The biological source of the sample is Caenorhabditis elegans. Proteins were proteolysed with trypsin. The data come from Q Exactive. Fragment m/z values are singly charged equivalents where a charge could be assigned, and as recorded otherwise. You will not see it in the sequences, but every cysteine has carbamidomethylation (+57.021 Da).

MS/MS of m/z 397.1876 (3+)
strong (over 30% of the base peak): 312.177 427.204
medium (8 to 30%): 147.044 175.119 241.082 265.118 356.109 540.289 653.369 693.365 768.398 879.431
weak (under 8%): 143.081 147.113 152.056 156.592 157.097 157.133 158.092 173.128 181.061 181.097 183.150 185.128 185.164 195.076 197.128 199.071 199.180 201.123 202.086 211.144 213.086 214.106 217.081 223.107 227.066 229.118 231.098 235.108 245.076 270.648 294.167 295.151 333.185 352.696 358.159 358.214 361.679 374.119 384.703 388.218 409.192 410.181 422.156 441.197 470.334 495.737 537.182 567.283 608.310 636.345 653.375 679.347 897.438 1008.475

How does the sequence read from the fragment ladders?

In neutral form, the 3+ precursor at m/z 397.1876 has a mass of 1188.541 Da.

The y ions, taken from the C-terminus, build up from water plus a proton (19.018):
y1 175.119: +156.101 = R
y2 312.177: +137.058 = H
y3 427.204: +115.027 = D
y4 540.289: +113.085 = L/I
y5 653.375: +113.086 = L/I
y6 768.398: +115.023 = D
y7 897.438: +129.040 = E
From the last y ion up to MH+: 292.11 = a gap that may be E + Y (this step gives no order)

b series, read from the N-terminus, beginning at a proton (1.007):
b? 422.156: +421.149 = a gap of unknown composition
b? 537.182: +115.026 = D

Putting the steps together: [292.11]EDLLDHR. This is not a full sequence. Read L as L or I.

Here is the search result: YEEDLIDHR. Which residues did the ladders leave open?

Gap 292.11 -> YE (292.106)
Total: 1188.541 Da calculated, 1188.541 Da from the precursor.

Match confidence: 99%
Ion assignments: y2++ 156.592, y1-NH3+ 158.092, y1+ 175.119, int(DL-CO) 201.123, y3++ 214.106, int(ED-CO) 217.081, int(ED-H2O) 227.066, int(DL) 229.118, int(ED) 245.076, a2+ 265.118, y4++ 270.648, y2-H2O+ 294.167, y2-NH3+ 295.151, y2+ 312.177, int(EED-H2O) 356.109, int(EDL) 358.159, int(EED) 374.119, y6++ 384.703, y3-H2O+ 409.192, y3-NH3+ 410.181, b3+ 422.156, y3+ 427.204, b4+ 537.182, y4+ 540.289, y5-NH3+ 636.345, y5+ 653.375, y6+ 768.398, y7-H2O+ 879.431, y7+ 897.438, y8-H2O+ 1008.475